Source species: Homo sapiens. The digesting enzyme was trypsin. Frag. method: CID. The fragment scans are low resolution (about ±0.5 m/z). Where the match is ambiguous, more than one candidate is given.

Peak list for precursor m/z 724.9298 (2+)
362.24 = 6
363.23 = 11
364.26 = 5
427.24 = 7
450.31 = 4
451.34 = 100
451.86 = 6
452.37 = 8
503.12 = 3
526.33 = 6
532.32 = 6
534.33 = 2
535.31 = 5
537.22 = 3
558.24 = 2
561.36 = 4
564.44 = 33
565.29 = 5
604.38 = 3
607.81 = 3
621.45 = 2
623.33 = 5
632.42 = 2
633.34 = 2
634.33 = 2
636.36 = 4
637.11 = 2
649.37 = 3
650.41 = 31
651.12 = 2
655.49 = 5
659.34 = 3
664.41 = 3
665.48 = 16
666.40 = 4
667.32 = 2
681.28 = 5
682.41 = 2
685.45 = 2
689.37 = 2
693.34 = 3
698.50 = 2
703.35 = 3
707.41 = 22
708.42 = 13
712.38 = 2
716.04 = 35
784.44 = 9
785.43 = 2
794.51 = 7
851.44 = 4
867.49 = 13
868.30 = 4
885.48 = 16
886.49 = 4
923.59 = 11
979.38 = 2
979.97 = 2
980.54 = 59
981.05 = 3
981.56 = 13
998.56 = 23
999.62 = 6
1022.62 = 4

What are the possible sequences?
{"VVEVVEETIK[TMTpro]": "99%"}

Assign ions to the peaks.
ion	m/z
b(4)	427.24
y(1)	451.34
b(5)	526.33
y(2)	564.44
y(2) iso1	565.29
b(6)	655.49
y(3)	665.48
y(3) iso1	666.40
parent-H2O^2	716.04
b(7)	784.44
b(7) iso1	785.43
y(4)	794.51
b(8)-H2O	867.49
b(8)-H2O iso1	868.30
b(8)	885.48
b(8) iso1	886.49
y(5)	923.59
b(9)-H2O	980.54
b(9)	998.56
b(9) iso1	999.62
y(6)	1022.62

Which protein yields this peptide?
Threonylcarbamoyladenosine tRNA methylthiotransferase (CDKAL1, Q5VV42), residues 163 to 172.

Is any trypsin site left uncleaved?
There are none.

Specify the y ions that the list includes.
y1, y2, y3, y4, y5 and y6.

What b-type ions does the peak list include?
b4, b5, b6, b7, b8 and b9.